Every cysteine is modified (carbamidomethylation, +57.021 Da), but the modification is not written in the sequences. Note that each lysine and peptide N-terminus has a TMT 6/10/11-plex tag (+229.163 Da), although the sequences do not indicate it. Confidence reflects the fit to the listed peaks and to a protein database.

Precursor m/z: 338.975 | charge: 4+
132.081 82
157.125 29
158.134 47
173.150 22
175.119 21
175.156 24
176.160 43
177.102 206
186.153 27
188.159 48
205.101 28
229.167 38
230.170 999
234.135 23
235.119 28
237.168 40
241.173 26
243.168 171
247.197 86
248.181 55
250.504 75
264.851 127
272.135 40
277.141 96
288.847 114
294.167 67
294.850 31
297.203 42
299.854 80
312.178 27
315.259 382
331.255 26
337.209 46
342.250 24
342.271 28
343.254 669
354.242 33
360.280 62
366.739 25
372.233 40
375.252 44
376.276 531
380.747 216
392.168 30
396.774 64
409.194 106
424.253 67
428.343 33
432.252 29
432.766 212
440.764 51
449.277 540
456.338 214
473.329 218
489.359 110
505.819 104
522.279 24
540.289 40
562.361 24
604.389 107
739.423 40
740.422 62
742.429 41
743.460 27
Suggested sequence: IIHRDLK
Probability: 25%
Close rivals: LIHRDIK - 25%; LIHRDLK - 15%; ILHRDLK - 10%
Peak identities, taking the likeliest candidate:
- 230.170: whole tag
- 343.254: b1
- 449.277: y5++
- 376.276: y1
- 315.259: a1
- 380.747: y4++
- 456.338: b2
- 432.766: b5++
- 288.847: b5+++
- 489.359: y2
- 604.389: y3
- 409.194: internal-HRD
- 505.819: y6++
- 299.854: y5+++
- 250.504: b4+++
- 294.167: internal-HR
- 424.253: b5-NH3++
- 440.764: y5-NH3++
- 375.252: b4++
- 297.203: b3++
- 272.135: internal-RD
- 372.233: y4-NH3++
- 428.343: a2
- 743.460: y4-NH3
- 366.739: b4-NH3++
- 522.279: internal-IHRD

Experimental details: Species: Homo sapiens. Conditions of this sample: material: lung tissue; clinical group: never-smoker lung adenocarcinoma without EGFR or ALK alteration; extract: tryptic peptides, high-pH reversed-phase fraction, global proteome; fraction: 17. Proteins were cut into peptides with trypsin. Tandem mass spectra were obtained on Q Exactive by means of HCD fragmentation.